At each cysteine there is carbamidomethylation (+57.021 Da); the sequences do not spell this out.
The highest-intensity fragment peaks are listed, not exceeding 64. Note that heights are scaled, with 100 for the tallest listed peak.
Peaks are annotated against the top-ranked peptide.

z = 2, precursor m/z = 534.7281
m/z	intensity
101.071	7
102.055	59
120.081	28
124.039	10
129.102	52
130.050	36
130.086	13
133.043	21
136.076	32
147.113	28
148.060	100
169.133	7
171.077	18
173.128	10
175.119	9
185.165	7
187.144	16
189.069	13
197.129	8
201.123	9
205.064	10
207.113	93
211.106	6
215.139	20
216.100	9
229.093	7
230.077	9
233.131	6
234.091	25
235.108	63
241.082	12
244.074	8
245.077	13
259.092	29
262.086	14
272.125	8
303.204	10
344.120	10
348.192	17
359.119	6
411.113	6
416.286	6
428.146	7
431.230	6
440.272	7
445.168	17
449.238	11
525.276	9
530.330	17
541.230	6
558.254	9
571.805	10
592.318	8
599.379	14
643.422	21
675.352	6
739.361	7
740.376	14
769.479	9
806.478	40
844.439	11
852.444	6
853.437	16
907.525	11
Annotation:
148.060	y1
235.108	b2
348.192	b3
449.238	b4
130.050	y1-H2O
259.092	y2-H2O
431.230	b4-H2O
207.113	a2
344.120	int(NND)
359.119	int(NDE)
445.168	int(TNND)
102.055	E immonium
120.081	F immonium
Proposed peptides:
1) SFLTNNDEE (confidence 98%)
Mods: none; Calculated mass: 1067.4407 Da; Matched intensity: 42%; Backbone bonds with an ion: 4 of 8; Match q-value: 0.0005; Protein: Na(+)-translocating NADH-quinone reductase subunit C (nqrC, A0A139L7D7); Taxon: Bacteroides intestinalis; Residues the ladder does not order: S1-F2, N5-E8

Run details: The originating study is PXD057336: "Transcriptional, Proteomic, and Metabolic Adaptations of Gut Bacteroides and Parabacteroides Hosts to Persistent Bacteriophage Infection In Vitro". The digest was prepared with trypsin. Mass spectrometer Orbitrap Exploris 480, fragmentation HCD.